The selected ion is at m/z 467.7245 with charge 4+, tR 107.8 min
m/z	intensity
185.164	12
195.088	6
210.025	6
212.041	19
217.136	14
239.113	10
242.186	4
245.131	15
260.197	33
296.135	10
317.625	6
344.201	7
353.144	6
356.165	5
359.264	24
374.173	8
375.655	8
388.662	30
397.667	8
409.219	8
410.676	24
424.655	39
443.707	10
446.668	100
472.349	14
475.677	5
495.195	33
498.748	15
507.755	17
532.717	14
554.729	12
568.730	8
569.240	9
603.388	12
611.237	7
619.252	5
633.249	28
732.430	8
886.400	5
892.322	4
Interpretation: THGIC(cam)VADPFEMIVLK, carrying a calcium ion in place of two protons (+37.947 Da) at an undetermined site (0.90)
Measured neutral mass: 1866.869 Da
Peaks accounted for:
* 195.088 = internal HG
* 217.136 = internal MI-CO
* 239.113 = b2
* 242.186 = y2-H2O
* 245.131 = internal MI
* 260.197 = y2
* 296.135 = b3
* 344.201 = internal MIV
* 359.264 = y3
* 374.173 = internal PFE
* 409.219 = b4
* 446.668 = b8²⁺
* 472.349 = y4
* 495.195 = b9²⁺
* 568.730 = b10²⁺
* 603.388 = y5
* 633.249 = b11²⁺
* 732.430 = y6
* 892.322 = b8

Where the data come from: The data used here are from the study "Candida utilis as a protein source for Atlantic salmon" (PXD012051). The origin of the sample is Salmo salar. Recorded for this sample: material: blood plasma. Cleaved with trypsin. Spectrometer: Q Exactive.